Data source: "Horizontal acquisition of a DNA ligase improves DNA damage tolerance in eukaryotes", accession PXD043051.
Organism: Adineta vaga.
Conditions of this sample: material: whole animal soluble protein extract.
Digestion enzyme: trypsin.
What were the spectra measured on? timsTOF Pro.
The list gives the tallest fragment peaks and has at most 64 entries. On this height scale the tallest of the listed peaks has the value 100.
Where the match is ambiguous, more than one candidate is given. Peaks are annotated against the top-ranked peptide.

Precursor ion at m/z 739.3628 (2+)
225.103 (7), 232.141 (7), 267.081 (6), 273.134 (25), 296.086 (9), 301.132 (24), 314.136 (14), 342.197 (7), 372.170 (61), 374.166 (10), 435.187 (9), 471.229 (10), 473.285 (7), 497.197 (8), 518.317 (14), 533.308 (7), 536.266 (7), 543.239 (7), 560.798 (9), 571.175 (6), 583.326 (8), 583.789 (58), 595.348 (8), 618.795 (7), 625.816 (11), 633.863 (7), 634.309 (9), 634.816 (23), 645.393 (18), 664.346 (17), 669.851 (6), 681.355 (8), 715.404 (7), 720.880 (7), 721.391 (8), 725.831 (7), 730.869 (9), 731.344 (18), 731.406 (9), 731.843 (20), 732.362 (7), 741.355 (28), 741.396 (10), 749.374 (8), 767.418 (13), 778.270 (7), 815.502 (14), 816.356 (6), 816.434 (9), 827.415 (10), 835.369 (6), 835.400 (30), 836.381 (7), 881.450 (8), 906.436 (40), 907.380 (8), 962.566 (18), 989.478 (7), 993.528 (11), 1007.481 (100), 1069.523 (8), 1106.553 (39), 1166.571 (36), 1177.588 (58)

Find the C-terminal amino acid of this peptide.
R (arginine).

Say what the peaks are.
a2 (273.134), b2 (301.132), b3 (372.170), b4 (471.229), y4 (518.317), y6-NH3 (731.344), y7 (835.400), y8 (906.436), y9-H2O (989.478), y9 (1007.481), y10 (1106.553), y11 (1177.588)

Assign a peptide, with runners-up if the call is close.
NWAVTASDDMLVR
Chance of being right: 99%
Next best: none in contention